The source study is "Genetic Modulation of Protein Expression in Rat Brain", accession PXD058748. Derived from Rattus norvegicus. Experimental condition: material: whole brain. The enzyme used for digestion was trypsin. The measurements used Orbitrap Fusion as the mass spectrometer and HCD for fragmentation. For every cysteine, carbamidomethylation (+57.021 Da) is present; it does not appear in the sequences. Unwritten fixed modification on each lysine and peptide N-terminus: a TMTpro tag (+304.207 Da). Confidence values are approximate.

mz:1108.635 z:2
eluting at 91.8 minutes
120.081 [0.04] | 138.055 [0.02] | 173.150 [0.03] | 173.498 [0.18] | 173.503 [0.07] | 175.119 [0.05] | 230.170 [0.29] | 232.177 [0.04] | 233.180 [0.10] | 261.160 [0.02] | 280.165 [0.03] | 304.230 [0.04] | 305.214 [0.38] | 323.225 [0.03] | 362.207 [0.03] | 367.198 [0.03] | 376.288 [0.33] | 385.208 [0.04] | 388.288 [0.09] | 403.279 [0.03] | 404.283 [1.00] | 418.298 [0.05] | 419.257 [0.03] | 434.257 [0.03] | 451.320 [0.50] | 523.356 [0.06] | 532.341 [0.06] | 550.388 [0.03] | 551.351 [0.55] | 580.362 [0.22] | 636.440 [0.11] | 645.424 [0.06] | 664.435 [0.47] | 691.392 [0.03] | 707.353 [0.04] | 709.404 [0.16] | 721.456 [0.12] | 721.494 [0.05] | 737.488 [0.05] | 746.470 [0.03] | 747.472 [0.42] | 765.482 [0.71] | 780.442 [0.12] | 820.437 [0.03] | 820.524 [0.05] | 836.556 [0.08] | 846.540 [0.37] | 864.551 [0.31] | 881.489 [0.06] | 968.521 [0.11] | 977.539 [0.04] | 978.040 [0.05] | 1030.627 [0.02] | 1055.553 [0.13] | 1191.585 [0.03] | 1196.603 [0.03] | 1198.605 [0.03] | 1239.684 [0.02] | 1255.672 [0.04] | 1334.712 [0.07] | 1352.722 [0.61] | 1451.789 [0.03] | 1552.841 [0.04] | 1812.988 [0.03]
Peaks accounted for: 404.283: b1, 765.482: b4, 1352.722: y10, 551.351: b2, 451.320: y1, 664.435: b3, 747.472: b4-H2O, 305.214: intact tag, 846.540: b5-H2O, 376.288: a1, 864.551: b5, 580.362: y2, 709.404: y3, 1055.553: y7, 780.442: y4, 968.521: y6, 636.440: a3, 836.556: a5, 1334.712: y10-H2O, 881.489: y5, 523.356: a2, 737.488: a4, 120.081: immonium F, 385.208: int. TVPS, 1255.672: y9, 1552.841: y12, 691.392: y3-H2O, 362.207: int. FLT, 1812.988: y14, 1451.789: y11, 1030.627: b7-H2O, 261.160: int. FL
Match: VFLTVPSLSSTAEEK, almost certain, 99%
Chemical formula: C88[13C]14H168N18[15N]4O31 | Matched intensity: 80% | Bonds covered: 13 of 14 | Protein match: Laminin subunit alpha-4 (Lama4, F1LTF8) | Location: 940-954 | Organism: Rattus norvegicus | Stretches of unproven order: S7-L8